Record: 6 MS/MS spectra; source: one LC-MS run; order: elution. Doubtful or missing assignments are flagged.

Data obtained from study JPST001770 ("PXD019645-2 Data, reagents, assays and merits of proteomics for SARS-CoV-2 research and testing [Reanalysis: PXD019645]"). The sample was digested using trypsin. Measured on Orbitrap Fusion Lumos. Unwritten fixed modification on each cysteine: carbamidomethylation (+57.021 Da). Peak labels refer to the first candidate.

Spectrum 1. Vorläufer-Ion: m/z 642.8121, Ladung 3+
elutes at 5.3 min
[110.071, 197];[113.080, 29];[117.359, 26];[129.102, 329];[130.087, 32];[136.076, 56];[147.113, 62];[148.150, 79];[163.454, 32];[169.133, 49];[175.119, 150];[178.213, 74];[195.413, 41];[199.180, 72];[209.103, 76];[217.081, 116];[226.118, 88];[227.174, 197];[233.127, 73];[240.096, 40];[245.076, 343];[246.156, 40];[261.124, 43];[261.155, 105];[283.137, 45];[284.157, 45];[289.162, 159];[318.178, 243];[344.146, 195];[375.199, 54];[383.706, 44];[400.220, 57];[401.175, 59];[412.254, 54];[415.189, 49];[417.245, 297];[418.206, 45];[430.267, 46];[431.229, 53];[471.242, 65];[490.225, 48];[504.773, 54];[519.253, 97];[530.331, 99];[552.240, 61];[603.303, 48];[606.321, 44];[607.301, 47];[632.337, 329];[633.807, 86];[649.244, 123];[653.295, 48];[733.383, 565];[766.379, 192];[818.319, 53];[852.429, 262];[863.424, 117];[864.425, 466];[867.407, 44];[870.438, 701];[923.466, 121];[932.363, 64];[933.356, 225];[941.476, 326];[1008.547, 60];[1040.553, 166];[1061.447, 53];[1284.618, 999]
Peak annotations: no ion series assigned
Putative IDs: unknown

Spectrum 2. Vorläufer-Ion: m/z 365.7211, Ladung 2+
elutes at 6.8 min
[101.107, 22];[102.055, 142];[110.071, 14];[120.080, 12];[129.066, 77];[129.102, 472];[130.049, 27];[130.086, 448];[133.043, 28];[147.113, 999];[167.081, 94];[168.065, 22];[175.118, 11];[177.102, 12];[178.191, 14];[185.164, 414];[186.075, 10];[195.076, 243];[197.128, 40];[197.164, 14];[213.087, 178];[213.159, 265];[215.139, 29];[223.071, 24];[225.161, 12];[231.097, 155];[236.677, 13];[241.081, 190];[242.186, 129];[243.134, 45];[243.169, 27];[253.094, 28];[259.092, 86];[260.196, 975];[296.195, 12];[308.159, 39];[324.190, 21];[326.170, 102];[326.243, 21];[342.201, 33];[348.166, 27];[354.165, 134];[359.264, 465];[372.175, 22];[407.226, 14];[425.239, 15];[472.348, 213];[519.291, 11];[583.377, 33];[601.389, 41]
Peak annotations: no ion series assigned
Putative IDs: unidentified

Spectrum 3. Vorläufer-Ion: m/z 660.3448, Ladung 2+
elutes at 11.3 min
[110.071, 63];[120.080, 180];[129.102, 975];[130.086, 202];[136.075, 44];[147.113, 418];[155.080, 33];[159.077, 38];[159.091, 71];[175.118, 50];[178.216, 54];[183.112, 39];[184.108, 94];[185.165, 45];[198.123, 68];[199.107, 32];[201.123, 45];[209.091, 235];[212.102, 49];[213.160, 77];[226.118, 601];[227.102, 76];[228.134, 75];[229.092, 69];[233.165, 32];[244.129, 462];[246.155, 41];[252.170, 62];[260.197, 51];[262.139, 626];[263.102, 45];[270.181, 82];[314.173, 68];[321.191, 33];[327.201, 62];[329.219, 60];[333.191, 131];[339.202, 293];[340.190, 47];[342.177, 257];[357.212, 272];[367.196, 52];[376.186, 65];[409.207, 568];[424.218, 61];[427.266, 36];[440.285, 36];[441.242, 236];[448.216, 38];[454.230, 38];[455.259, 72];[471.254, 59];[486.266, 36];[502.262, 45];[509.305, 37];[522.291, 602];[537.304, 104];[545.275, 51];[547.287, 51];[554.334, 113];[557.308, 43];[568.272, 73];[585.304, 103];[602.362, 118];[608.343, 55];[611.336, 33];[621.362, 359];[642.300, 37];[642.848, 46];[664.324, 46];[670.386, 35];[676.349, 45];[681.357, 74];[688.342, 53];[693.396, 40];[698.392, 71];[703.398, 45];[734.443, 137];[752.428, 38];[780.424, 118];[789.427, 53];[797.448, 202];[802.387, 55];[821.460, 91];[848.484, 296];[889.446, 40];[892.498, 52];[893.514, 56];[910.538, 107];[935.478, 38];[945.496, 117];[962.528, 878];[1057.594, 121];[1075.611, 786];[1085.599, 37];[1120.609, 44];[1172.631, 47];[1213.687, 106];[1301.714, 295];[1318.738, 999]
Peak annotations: no ion series assigned
Putative IDs: no confident match
Seems to contain ions of: SRLEAMNQCWESVLQK, 3+, precursor 660.32. Ions: y1 147.113, b4 486.266, b5 557.308, b6 688.342, y6 703.398, b7 802.387

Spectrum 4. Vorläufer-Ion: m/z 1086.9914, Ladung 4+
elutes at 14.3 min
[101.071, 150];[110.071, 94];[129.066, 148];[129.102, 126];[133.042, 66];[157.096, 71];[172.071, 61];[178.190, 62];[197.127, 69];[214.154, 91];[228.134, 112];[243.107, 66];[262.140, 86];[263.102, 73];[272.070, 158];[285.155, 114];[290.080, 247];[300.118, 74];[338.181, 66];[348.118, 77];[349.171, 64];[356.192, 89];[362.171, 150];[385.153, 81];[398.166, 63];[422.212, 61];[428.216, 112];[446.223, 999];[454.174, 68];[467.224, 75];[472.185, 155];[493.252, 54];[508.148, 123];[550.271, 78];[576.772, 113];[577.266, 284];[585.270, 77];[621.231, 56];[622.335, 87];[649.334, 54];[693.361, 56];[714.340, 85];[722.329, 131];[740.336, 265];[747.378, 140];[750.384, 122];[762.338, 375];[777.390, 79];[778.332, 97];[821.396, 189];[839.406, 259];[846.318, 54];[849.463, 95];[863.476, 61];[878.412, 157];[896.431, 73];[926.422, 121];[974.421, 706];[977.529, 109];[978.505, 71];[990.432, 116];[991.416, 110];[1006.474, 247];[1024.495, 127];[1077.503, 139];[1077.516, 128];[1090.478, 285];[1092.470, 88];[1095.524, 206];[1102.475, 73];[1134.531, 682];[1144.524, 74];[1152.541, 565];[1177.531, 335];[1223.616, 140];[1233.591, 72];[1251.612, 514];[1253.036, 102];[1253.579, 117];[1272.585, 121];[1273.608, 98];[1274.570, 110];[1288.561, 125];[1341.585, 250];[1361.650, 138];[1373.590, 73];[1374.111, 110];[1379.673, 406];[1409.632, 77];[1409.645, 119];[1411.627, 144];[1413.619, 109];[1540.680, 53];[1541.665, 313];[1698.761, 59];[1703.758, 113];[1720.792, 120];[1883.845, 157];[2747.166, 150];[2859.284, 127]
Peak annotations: no ion series assigned
Putative IDs: unassigned

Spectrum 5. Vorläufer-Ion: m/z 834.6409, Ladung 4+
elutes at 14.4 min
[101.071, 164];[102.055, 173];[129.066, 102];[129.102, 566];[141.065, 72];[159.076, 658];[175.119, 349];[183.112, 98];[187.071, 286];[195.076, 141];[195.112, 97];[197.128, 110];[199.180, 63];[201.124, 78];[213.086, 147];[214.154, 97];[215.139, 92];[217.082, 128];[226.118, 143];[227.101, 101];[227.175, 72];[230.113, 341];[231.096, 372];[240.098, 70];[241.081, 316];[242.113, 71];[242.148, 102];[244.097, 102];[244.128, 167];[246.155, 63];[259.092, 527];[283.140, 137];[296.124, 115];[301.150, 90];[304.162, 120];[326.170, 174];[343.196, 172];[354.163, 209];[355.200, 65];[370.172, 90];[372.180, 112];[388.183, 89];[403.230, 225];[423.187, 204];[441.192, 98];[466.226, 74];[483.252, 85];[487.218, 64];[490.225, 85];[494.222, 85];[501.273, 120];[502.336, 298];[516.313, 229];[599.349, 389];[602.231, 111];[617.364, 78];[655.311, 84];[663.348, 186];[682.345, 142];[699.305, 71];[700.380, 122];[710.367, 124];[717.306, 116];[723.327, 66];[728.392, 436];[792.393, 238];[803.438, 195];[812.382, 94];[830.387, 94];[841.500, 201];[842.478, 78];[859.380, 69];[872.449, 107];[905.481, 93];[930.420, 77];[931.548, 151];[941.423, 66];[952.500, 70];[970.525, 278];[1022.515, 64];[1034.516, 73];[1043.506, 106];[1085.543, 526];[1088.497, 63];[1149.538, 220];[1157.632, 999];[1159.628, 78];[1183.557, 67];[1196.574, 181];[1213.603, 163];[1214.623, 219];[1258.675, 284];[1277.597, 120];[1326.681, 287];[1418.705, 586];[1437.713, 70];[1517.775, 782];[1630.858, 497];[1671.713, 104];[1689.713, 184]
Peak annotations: no ion series assigned
Putative IDs: unassigned

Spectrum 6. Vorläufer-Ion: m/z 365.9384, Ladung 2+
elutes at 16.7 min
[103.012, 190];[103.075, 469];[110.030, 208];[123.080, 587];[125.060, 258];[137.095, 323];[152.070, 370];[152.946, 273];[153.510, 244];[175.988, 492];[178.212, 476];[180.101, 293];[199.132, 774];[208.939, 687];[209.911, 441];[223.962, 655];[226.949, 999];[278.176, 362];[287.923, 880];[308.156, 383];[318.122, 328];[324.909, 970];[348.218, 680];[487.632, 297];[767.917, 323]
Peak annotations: no ion series assigned
Putative IDs: unassigned